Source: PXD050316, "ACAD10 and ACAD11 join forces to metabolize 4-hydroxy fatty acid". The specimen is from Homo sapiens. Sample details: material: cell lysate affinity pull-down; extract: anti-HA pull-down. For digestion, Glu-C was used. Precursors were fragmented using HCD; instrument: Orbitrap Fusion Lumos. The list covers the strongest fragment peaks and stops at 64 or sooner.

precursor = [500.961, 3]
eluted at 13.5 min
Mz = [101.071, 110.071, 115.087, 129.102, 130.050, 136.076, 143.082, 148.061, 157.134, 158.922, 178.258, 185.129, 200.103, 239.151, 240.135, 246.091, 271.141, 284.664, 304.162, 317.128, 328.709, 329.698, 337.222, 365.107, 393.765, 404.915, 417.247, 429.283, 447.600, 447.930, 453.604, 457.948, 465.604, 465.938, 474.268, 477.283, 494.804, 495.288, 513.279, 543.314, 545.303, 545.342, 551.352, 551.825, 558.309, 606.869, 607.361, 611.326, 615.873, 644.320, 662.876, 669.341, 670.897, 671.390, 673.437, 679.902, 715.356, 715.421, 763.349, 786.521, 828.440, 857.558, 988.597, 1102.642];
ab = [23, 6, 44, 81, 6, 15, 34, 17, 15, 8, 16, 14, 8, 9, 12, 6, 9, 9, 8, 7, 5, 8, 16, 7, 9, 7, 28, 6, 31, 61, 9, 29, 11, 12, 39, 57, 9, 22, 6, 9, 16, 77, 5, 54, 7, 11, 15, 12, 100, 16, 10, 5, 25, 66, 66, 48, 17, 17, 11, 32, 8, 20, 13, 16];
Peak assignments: 148.061 -> y1, 304.162 -> y2, 417.247 -> y3, 545.342 -> y4, 673.437 -> y5, 337.222 -> y5++, 786.521 -> y6, 393.765 -> y6++, 857.558 -> y7, 429.283 -> y7++, 988.597 -> y8, 494.804 -> y8++, 1102.642 -> y9, 551.825 -> y9++, 615.873 -> y10++, 679.902 -> y11++, 453.604 -> y11+++, 715.421 -> y12++, 477.283 -> y12+++, 143.082 -> b2, 271.141 -> b3, 513.279 -> b5, 644.320 -> b6, 715.356 -> b7, 828.440 -> b8, 130.050 -> y1-H2O, 328.709 -> y5-NH3++, 543.314 -> y9-NH3++, 606.869 -> y10-H2O++, 607.361 -> y10-NH3++, 670.897 -> y11-H2O++, 671.390 -> y11-NH3++, 115.087 -> a2, 495.288 -> prec-NH3+++, 157.134 -> internal AL-CO, 185.129 -> internal AL, 200.103 -> internal AQ, 246.091 -> internal NM, 317.128 -> internal NMA, 101.071 -> imm Q
Match: AAQKNMALKKIRE 0.99
Modifications: none
Elemental formula: C64H117N21O18S
Theoretical neutral mass: 1499.8606 Da
Share of listed intensity explained: 69%
From protein: Myosin-9 (MYH9, P35579)
Observed mass: 1499.861 Da
Residues the ladder does not order: none